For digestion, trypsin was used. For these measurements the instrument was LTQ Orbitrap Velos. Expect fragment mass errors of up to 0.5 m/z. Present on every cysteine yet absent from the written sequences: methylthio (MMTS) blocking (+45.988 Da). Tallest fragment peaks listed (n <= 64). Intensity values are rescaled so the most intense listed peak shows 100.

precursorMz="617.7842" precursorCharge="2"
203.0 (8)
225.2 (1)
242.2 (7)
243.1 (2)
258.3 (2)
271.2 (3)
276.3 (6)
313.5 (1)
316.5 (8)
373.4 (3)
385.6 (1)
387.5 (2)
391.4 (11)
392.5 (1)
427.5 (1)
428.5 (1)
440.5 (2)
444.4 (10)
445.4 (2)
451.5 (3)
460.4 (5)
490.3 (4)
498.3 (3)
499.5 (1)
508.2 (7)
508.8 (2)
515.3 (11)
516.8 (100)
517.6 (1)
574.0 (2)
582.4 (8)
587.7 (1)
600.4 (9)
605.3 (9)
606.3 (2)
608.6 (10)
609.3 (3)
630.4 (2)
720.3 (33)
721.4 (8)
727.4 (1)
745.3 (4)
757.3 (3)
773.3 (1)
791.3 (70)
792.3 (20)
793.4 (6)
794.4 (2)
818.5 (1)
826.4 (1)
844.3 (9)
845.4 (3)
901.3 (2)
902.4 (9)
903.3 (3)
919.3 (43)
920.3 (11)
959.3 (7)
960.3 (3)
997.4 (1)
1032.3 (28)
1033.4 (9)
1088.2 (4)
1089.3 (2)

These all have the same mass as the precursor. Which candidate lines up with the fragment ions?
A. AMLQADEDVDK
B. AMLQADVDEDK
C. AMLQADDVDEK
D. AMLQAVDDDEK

C: AMLQADDVDEK.

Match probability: 99%
Fragment assignments:
203.0: b2
276.3: y2
391.4: y3
392.5: y3+i
444.4: b4
445.4: b4+i
460.4: y8²⁺
490.3: y4
498.3: b5-NH3
499.5: b5-NH3+i
515.3: b5
516.8: y9²⁺
582.4: y10²⁺
605.3: y5
606.3: y5+i
608.6: prec-H2O²⁺
630.4: b6
720.3: y6
721.4: y6+i
745.3: b7
791.3: y7
792.3: y7+i
844.3: b8
845.4: b8+i
901.3: y8-H2O
902.4: y8-NH3
903.3: y8-NH3+i
919.3: y8
920.3: y8+i
959.3: b9
960.3: b9+i
1032.3: y9
1033.4: y9+i